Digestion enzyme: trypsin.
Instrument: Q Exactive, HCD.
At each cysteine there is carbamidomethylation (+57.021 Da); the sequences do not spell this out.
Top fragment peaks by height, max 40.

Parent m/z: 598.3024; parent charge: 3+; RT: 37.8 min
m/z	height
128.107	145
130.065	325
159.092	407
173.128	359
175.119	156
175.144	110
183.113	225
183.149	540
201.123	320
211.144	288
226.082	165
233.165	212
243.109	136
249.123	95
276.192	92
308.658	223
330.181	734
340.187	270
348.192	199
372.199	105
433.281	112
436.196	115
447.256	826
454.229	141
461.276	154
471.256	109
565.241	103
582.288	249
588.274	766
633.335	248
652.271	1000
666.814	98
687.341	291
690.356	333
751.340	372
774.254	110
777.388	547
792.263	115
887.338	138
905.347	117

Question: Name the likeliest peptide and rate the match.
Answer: VTFLPIENQVSEM[+15.9949]NR
How sure: very high

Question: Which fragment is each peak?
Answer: 175.119 = y1 +R | 436.196 = y3 +M[+15.9949]N | 565.241 = y4 +E | 652.271 = y5 +S | 751.340 = y6 +V | 666.814 = y11 2+ | 201.123 = b2 +VT | 348.192 = b3 +F | 461.276 = b4 +L | 372.199 = y3-CH4SO | 588.274 = y5-CH4SO | 687.341 = y6-CH4SO | 183.113 = b2-H2O | 330.181 = b3-H2O | 173.128 = a2 | 433.281 = a4 | 340.187 = int PIE | 454.229 = int PIEN | 582.288 = int PIENQ

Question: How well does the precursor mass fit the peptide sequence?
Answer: By calculation the m/z is 598.3015, which means an error of +1.6 ppm.

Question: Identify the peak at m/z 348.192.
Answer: The peak at m/z 348.192 is b3: the first 3 residues (VTF), charge 1+.